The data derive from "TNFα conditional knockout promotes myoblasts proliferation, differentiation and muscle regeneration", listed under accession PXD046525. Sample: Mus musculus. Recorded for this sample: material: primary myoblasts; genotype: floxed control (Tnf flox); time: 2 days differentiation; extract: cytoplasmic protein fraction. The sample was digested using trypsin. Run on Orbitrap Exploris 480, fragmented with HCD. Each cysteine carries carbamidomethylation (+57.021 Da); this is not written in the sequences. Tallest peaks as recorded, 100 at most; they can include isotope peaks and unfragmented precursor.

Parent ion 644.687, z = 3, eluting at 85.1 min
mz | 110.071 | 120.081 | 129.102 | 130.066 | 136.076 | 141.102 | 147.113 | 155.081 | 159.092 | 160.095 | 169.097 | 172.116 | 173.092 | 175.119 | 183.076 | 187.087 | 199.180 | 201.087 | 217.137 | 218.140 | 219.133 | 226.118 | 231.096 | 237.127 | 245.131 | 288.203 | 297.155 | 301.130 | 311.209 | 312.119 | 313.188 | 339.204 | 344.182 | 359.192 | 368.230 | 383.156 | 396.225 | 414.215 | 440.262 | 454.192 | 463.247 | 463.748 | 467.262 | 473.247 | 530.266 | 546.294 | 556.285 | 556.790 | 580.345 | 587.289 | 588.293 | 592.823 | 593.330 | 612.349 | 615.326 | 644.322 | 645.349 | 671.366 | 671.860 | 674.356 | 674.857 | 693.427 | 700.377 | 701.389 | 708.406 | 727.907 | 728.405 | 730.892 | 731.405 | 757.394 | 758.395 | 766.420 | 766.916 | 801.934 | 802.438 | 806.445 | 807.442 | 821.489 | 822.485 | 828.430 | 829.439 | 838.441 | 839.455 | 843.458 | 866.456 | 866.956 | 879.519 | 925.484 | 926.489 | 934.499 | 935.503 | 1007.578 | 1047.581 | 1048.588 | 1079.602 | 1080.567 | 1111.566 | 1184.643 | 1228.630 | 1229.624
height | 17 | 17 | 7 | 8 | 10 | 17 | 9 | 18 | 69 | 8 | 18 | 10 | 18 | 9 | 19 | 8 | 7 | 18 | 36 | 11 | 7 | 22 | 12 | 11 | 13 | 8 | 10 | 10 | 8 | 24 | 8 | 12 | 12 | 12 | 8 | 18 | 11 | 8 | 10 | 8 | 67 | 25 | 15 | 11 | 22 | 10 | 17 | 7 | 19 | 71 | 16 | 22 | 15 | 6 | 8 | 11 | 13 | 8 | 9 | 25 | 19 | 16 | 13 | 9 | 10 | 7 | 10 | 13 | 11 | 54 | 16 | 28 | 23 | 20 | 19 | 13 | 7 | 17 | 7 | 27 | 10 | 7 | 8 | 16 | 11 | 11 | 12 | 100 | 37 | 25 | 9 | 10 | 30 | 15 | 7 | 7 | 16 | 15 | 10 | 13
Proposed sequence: GAPAVAQLLWPAGLGGPGGSR 99%
Modifications: none | Chemical formula: C87H138N26O24 | Monoisotopic mass: 1931.0377 Da | Explained intensity: 48% | Protein: Valine--tRNA ligase (Vars1, Q9Z1Q9) | Observed mass: 1931.039 Da | Termini: one end was not made by the enzyme
Fragment annotation:
- y11, 925.48
- y7, 587.29
- imm W, 159.09
- y11^2+, 463.25
- y9, 757.39
- y11 M+1, 926.49
- y10, 828.43
- y11^2+ M+1, 463.75
- y6, 530.27
- b3, 226.12
- int. PAVAQL, 580.35
- int. GP, 155.08
- int. AP, 169.10
- int. AP-CO, 141.10
- b9, 821.49
- y12^2+, 556.29
- y12, 1111.57
- y7 M+1, 588.29
- y9 M+1, 758.40
- b6, 467.26
- y8, 700.38
- int. APAV, 339.20
- b5, 396.23
- y5^2+, 237.13
- y5, 473.25
- b4, 297.16
- b8, 708.41
- b10, 1007.58
- y10 M+1, 829.44
- y1, 175.12
- imm W M+1, 160.10
- a5, 368.23
- int. AQL, 313.19
- y12^2+ M+1, 556.79
- b9 M+1, 822.49